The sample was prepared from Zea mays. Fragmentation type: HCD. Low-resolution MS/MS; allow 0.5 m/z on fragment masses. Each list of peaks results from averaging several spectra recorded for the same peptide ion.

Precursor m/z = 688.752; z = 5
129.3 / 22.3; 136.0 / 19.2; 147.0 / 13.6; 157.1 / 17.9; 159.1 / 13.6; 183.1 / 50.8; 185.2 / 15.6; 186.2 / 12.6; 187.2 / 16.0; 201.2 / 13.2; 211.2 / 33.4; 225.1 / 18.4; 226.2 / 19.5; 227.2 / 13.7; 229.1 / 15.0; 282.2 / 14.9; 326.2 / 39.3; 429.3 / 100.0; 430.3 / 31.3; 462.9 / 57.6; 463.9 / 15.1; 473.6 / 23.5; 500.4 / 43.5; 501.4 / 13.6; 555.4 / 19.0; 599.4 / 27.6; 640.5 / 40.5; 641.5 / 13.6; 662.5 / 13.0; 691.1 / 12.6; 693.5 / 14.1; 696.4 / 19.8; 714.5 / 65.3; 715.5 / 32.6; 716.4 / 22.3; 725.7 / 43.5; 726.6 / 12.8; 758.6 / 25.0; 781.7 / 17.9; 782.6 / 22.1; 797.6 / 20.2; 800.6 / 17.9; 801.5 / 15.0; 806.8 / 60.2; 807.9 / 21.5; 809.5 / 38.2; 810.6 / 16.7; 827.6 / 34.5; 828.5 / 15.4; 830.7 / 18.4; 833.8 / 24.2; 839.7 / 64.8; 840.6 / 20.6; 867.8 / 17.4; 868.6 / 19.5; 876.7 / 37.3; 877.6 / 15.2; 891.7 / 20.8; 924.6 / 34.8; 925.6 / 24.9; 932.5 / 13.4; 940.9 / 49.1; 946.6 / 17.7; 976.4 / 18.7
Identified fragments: 429.3: y4 | 500.4: y5 +A | 599.4: y6 +V | 714.5: y7 +D | 827.6: y8 +L | 924.6: y9 +P | 462.9: y9²⁺ | 225.1: b2 +HS | 696.4: b6 | 809.5: b7 +L | 946.6: b8 +H | 640.5: b10²⁺ +WM(ox) | 725.7: b12²⁺ +VA | 806.8: b22³⁺ | 187.2: y2-NH3 | 839.7: b14²⁺ or b23³⁺ | 159.1: immonium W | 430.3: y4 13C | 501.4: y5 13C | 715.5: y7 13C | 810.6: b7 13C | 828.5: y8 13C | 925.6: y9 13C
Best match: HSDNELLHWM(ox)VALDGKPLASGEVPLDVAPQGK [90%] or HSDNELLHW(ox)MVALDGKPLASGEVPLDVAPQGK [10%]
The fragments leave the site open.
Modifications: oxidation on M10; Formula: C152H239N41O48S; Calculated mass: 3438.7242 Da; Matched intensity: 50%; Bond coverage: 13 of 31; Order not shown by the fragments: H1-S2, D3-L6, W9-M10, V11-A12, L13-E22, P29-K32